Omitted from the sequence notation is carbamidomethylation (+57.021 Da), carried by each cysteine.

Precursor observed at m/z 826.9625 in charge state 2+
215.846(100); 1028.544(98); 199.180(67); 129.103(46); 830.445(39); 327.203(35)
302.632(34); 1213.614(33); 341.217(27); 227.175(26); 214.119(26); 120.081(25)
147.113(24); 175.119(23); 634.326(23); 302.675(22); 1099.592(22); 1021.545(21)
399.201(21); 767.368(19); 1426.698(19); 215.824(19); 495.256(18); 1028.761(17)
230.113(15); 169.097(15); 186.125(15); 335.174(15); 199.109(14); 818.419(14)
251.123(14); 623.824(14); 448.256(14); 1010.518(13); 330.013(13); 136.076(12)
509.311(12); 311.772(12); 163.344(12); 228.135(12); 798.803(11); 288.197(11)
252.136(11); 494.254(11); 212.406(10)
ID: IIGGVNAPTPVGELGMK [very high]
Modified residues: none; Calculated monoisotopic mass: 1651.8967 Da; Bond coverage: 10 of 16; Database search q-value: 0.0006; Protein match: Riboflavin biosynthesis protein PYRR, chloroplastic (LOC100843272, A0A0Q3IFR2); Protein's organism: Brachypodium distachyon
Fragment assignments:
1028.544 → y10
199.180 → a2
129.103 → y1-H2O
830.445 → y8
327.203 → int. IGGV
1213.614 → y12
341.217 → b4
227.175 → b2
214.119 → int. GGV
147.113 → y1
634.326 → y6
1099.592 → y11
335.174 → y3
448.256 → y4
1010.518 → y10-H2O
228.135 → int. IGG

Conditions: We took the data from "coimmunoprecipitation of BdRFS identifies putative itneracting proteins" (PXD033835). Organism of origin: Brachypodium distachyon. Sample conditions: material: leaf; health: healthy; extract: co-immunoprecipitation eluate, in-gel trypsin digest. Protease: trypsin. Fragmentation: HCD; instrument: Q Exactive HF.